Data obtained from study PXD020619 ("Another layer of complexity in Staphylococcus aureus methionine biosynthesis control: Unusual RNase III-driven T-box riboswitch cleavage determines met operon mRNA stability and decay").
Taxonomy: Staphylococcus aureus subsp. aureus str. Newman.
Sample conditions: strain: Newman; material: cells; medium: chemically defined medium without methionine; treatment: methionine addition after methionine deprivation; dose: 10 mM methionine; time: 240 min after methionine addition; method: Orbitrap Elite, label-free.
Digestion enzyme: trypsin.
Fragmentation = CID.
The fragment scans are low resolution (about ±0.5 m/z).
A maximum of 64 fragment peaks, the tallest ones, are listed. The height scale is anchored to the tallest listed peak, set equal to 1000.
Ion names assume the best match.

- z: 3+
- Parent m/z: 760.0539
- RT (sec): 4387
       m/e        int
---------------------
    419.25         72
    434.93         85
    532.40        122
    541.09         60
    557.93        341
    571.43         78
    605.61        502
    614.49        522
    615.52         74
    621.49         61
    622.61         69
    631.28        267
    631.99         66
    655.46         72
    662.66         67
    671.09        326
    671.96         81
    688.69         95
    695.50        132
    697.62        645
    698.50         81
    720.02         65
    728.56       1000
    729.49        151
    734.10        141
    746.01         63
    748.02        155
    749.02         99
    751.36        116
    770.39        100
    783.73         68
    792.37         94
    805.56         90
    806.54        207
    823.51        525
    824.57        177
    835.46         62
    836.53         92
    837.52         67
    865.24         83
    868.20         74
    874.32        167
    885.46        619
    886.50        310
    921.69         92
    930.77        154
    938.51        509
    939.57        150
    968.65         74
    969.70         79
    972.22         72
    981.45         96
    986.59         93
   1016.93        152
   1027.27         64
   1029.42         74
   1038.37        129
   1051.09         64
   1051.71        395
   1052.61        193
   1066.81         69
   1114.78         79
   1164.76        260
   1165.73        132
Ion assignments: 728.56 b12++, 697.62 y12++, 885.46 b7, 823.51 y7, 614.49 b10++, 938.51 y8, 605.61 b10-H2O++, 1051.71 y9, 557.93 b9++, 671.09 b11++, 886.50 b7 M+1, 1164.76 y10, 806.54 y7-NH3, 1052.61 y9 M+1, 824.57 y7 M+1, 874.32 b14++, 930.77 b15++, 1016.93 y17++, 939.57 y8 M+1, 1165.73 y10 M+1, 695.50 y6, 1038.37 b17++, 532.40 y5, 770.39 b6, 981.45 b16++, 792.37 b13++, 986.59 b8, 921.69 b15-H2O++, 805.56 y7-H2O, 865.24 b14-H2O++, 419.25 y4, 972.22 b16-H2O++, 655.46 b5, 1066.81 b18++, 746.01 y13-H2O++
Likeliest peptide: VFHRDDDTKLIDQYLTNGK [0.99]
Calculated monoisotopic mass: 2277.1390 Da | Matched intensity: 77% | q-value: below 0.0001 | Order not fixed by the main ion series: V1-F2, H3-D5